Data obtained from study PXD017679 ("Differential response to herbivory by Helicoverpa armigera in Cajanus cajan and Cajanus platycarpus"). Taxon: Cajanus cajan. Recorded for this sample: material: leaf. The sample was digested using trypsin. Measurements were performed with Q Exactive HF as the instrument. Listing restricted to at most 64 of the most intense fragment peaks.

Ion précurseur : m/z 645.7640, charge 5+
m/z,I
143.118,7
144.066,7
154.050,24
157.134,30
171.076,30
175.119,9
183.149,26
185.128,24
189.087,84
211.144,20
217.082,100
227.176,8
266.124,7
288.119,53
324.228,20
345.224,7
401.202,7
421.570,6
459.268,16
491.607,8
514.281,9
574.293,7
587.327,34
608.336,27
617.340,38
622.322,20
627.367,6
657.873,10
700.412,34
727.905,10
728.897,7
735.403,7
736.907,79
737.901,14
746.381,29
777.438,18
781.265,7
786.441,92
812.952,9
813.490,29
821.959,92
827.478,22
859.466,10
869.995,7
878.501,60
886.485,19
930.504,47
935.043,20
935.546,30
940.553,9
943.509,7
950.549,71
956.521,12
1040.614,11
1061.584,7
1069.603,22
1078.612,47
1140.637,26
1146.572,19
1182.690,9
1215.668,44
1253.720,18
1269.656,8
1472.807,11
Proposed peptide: SEALEPTHPAIPILLAVGTVHQHLIQNGLR, 99%
Modifications: none
Elemental formula: C145H238N42O41
Monoisotopic mass: 3223.7830 Da
Precursor error: +0.2 ppm
Matched intensity: 77%
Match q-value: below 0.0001
Species: Cajanus cajan
Stretches of unproven order: S1-E2, E5-I11, G18-T19, G28-L29
Marked peaks: 217.082 = b2; 821.959 = y15²⁺; 786.441 = y14²⁺; 189.087 = a2; 736.907 = y13²⁺; 950.549 = y8; 878.501 = y16²⁺; 288.119 = b3; 1078.612 = y9; 1215.668 = y10; 617.340 = internal PTHPAI; 700.412 = y6; 587.327 = y5; 935.546 = y17²⁺ M+1; 157.134 = internal AL-CO; 813.490 = y7; 608.336 = y10²⁺; 183.149 = internal IP-CO; 185.128 = internal AL; 211.144 = internal IP; 935.043 = y17²⁺; 324.228 = internal IPI; 622.322 = b12²⁺; 1146.572 = b11; 777.438 = y14-H2O²⁺; 459.268 = y4; 1472.807 = y13; 657.873 = y11²⁺; 727.905 = y13-H2O²⁺; 812.952 = y15-H2O²⁺; 175.119 = y1; 491.607 = y13³⁺; 227.176 = internal IL; 735.403 = b14²⁺; 401.202 = b4; 1061.584 = y9-NH3; 266.124 = internal HQ; 869.995 = y16-NH3²⁺; 345.224 = y3